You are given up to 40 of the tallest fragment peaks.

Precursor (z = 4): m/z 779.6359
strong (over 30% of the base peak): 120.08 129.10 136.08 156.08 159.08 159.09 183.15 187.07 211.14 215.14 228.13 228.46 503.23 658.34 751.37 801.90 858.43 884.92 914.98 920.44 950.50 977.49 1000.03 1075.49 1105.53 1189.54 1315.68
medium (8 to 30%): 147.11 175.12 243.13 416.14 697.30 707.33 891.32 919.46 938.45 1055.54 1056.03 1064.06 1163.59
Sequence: IQEPNRENSFHSSIEAIWEECKEIVK [60%] / other [40%]
Assigned peaks: 147.11 y1, 977.49 y8, 1163.59 y9, 751.37 y25++++, 884.92 b15++, 920.44 b16++, 129.10 y1-H2O, 120.08 immonium F, 159.09 immonium W

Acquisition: The sample is from Homo sapiens. Sample conditions: strain: HEK-293T; material: nuclear extract; extract: mNeonGreen-Trap immunoprecipitation. Proteolysis was carried out with trypsin. How were the spectra acquired? On Orbitrap Exploris 480, using HCD.